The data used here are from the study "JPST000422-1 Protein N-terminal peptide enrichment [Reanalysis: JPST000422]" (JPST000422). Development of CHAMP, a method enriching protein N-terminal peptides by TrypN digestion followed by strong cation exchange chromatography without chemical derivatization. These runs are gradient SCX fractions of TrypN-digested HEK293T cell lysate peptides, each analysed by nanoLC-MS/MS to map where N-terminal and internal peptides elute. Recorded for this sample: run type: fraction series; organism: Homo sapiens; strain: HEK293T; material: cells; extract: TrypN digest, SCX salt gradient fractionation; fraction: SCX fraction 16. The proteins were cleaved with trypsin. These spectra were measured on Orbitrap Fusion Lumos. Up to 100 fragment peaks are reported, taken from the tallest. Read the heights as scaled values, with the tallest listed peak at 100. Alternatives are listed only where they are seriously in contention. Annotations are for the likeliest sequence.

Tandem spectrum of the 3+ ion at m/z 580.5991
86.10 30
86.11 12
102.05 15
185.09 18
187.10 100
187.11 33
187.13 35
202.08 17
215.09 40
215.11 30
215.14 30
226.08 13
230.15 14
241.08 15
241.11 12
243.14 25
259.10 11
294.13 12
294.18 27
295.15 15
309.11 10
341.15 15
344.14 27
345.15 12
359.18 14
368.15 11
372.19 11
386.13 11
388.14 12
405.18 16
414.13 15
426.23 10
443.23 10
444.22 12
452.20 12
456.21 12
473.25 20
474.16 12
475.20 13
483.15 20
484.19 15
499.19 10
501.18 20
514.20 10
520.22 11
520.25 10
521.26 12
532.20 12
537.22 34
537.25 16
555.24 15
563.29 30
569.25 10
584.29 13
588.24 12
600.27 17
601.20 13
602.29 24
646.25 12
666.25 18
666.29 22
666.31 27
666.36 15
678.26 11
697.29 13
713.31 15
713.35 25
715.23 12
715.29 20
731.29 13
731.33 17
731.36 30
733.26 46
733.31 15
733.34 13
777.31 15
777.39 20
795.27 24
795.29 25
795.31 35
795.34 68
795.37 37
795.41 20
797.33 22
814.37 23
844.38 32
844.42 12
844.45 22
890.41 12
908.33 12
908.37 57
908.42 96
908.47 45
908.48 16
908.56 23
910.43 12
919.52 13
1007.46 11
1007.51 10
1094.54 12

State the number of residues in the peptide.
Residues: 15.

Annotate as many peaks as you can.
908.42 y7, 733.26 b7, 215.09 b2, 795.31 y6, 537.22 y4, 187.11 a2, 86.10 L/I immonium, 344.14 b3, 814.37 b8-H2O, 666.29 y5, 715.29 b7-H2O, 405.18 y3-H2O, 102.05 E immonium, 777.31 y6-H2O, 230.15 y2-CH4SO, 475.20 b4, 345.15 b3 isotope, 890.41 y7-H2O, 1094.54 y9, 532.20 b5, 646.25 b6, 1007.46 y8, 520.22 y4-NH3, 514.20 b5-H2O

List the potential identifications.
1) DVEMGNSVIEENEM[Oxidation]K (0.99)